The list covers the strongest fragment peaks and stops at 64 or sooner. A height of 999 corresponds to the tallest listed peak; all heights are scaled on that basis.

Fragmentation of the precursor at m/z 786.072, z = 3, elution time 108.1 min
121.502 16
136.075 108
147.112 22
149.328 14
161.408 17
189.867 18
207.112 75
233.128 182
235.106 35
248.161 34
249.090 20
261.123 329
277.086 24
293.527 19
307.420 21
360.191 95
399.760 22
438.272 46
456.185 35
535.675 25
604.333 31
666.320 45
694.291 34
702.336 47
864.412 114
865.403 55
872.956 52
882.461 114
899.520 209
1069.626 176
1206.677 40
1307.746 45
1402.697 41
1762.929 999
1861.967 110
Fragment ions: 136.08 -> Imm-Y | 147.11 -> y1 | 207.11 -> a2 | 233.13 -> internal-PY-CO | 235.11 -> b2 | 248.16 -> y2 | 261.12 -> internal-PY | 360.19 -> internal-PYV | 456.19 -> internal-PGWD | 694.29 -> internal-PGWDTH | 872.96 -> y16-H2O(2+) | 899.52 -> y8 | 1069.63 -> y10 | 1206.68 -> y11 | 1307.75 -> y12 | 1762.93 -> y16 | 1861.97 -> y17
ID: YAPYVPGWDTHGLPIEQALTK
Assignment confidence: strong
Molecular formula: C111H162N26O31 | Share of listed intensity explained: 79% | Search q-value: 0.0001 | Neutral mass: 2355.194 Da | Residues whose order the peaks leave open: Y1-A2, P3-Y4, P6-D9, G12-L13, P14-L19

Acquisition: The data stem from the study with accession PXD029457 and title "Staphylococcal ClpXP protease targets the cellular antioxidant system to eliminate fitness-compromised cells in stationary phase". The sample analysed here came from Staphylococcus aureus. The digest was prepared with trypsin. MS/MS acquired on Orbitrap Fusion Lumos.